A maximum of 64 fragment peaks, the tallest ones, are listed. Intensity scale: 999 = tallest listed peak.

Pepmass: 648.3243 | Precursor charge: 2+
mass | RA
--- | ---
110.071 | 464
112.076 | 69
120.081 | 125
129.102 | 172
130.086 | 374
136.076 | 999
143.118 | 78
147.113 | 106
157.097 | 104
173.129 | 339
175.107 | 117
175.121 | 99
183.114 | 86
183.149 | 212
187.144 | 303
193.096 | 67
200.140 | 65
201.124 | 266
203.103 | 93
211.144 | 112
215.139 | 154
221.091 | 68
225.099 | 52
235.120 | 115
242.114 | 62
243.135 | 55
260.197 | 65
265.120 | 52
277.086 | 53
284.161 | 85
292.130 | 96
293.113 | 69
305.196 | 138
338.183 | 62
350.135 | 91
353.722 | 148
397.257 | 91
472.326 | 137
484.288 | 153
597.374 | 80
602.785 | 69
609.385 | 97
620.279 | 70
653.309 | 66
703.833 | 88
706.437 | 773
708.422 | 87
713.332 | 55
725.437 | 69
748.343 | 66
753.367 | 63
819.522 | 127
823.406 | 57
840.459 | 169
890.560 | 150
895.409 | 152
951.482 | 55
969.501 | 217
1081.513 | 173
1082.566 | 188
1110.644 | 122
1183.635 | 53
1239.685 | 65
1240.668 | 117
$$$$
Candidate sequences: {"TLSVFQAMENR": "probable, 90%"}
Modifications: none; Molecular formula: C55H90N16O18S; Bond coverage: 5 of 10; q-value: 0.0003; Protein match: Isoform 3 of Dystonin (DST, Q03001-3); Residues: 2224-2234; Species: Homo sapiens
Ion assignments: 175.121 (y1), 620.279 (y5), 748.343 (y6), 895.409 (y7), 1081.513 (y9), 215.139 (b2), 284.161 (b3-H2O), 187.144 (a2), 120.081 (F immonium)

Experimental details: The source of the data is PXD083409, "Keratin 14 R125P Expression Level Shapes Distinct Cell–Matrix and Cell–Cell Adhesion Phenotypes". Sample origin: Homo sapiens. The study asks how the expression level of the dominant keratin 14 R125P mutation, which causes epidermolysis bullosa simplex, reshapes the adhesome and matrisome. Integrin adhesion complexes were isolated from isogenic human keratinocyte lines expressing defined ratios of wild-type and mutant K14 and quantified by label-free spectral-count proteomics. Peptides were generated by digestion with trypsin. Acquisition was done on Q Exactive HF.